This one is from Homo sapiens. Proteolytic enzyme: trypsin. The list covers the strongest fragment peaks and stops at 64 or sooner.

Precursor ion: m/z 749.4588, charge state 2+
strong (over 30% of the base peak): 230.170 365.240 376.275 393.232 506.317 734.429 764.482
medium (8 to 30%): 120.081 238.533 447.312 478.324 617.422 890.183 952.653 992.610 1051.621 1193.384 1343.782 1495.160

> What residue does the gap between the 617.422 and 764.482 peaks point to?
Subtraction gives 147.060, which matches the residue mass of phenylalanine (F) (147.068).

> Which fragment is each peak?
m/z 376.275: y_1+ +K[+229.1629]
m/z 447.312: y_2+ +A
m/z 617.422: y_4+ +GL
m/z 764.482: y_5+ +F
m/z 393.232: b_1+ +[+229.1629]-Y
m/z 506.317: b_2+ +I
m/z 734.429: b_4+ +ID
m/z 365.240: a_1+
m/z 478.324: a_2+
m/z 120.081: immonium F
m/z 230.170: cleaved tag

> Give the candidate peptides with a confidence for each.
[+229.1629]-YIIDFGLAK[+229.1629]
Posterior probability: 0.99
Other contenders: none in contention

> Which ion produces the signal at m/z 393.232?
It is b_1+ at m/z 393.232: the first residue (Y), charge 1+.

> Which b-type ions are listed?
b1, b2 and b4.